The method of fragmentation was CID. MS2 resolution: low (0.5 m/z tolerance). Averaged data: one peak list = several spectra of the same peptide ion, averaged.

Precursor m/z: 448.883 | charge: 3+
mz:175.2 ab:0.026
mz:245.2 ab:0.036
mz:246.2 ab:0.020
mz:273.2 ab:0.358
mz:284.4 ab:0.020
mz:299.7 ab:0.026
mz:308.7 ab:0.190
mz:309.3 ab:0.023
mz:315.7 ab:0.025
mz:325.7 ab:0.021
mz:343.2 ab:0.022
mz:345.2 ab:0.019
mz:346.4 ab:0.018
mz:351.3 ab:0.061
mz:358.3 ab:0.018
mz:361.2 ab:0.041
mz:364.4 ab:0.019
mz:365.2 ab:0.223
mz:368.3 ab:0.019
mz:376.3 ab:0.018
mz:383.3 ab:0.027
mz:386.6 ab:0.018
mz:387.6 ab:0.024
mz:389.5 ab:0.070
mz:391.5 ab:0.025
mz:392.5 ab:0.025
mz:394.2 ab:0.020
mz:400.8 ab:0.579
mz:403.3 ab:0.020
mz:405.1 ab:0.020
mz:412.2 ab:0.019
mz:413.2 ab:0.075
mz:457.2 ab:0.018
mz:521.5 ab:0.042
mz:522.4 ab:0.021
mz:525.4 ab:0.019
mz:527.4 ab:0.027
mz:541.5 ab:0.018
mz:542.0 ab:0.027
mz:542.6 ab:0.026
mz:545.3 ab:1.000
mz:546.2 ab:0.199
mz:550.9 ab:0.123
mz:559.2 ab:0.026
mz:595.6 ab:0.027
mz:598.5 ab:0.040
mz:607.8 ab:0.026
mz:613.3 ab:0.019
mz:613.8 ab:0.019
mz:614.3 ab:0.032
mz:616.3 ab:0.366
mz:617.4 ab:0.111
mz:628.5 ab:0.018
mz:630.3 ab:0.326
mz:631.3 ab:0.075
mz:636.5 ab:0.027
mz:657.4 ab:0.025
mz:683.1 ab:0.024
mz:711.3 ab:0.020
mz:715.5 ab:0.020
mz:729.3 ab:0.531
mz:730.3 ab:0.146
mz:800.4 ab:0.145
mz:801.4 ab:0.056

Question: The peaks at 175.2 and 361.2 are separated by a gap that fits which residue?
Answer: The distance between the peaks is 186.0, which fits the residue mass of tryptophan (W), 186.1.

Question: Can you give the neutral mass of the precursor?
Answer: The m/z less the proton mass (1.00728), all multiplied by 3, is 1343.627 Da.

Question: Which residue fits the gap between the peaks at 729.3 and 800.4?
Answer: A gap of 71.1 fits alanine (A), residue mass 71.0.

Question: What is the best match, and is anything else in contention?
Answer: DEWQAVAPSWR
Probability correct: 0.99

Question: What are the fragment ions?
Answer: y1 at 175.2; b2 at 245.2; y4^2+ at 273.2; y5^2+ at 308.7; b5^2+ at 315.7; y2-H2O at 343.2; y2 at 361.2; b6^2+ at 365.2; b7^2+ at 400.8; b3-H2O at 413.2; y4 at 545.3; y4 isotope at 546.2; y9^2+ at 550.9; b4 at 559.2; y5 at 616.3; y5 isotope at 617.4; b5 at 630.3; b5 isotope at 631.3; b6-H2O at 711.3; y6 at 715.5; b6 at 729.3; b6 isotope at 730.3; b7 at 800.4; b7 isotope at 801.4